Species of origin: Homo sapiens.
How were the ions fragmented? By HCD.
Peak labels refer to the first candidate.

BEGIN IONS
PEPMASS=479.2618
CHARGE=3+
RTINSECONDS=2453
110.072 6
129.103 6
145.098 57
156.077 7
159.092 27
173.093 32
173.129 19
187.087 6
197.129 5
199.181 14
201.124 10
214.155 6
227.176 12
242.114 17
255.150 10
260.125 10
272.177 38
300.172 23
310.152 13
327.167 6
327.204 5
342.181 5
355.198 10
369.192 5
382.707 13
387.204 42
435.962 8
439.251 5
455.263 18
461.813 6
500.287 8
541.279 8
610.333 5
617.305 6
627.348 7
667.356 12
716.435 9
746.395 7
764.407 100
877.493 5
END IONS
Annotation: y1 +H = 156.077 | y3 +PG = 310.152 | y6 +TAK = 610.333 | y7 +G = 667.356 | y8 +P = 764.407 | y8++ = 382.707 | y9 +I = 877.493 | y9++ = 439.251 | b2 +TA = 173.093 | b3 +S = 260.125 | y8-H2O = 746.395 | b3-H2O = 242.114 | b4-H2O = 355.198 | b5-H2O = 541.279 | a2 = 145.098 | int. SL-CO = 173.129 | int. SL = 201.124 | int. LW-CO = 272.177 | int. LW = 300.172 | int. PGTA = 327.167 | int. SLW-H2O = 369.192 | int. SLW = 387.204 | int. PGTAK = 455.263 | int. SLWI = 500.287 | Imm-H = 110.072 | Imm-W = 159.092
Leading candidate: TASLWIPGTAKPGH, 0.99
Mods: none
Monoisotopic mass: 1434.7619 Da
Bonds covered: 8 of 13
Source protein: Calcium-activated chloride channel regulator 2 (CLCA2, Q9UQC9)
Organism: Homo sapiens
Measured neutral mass: 1434.764 Da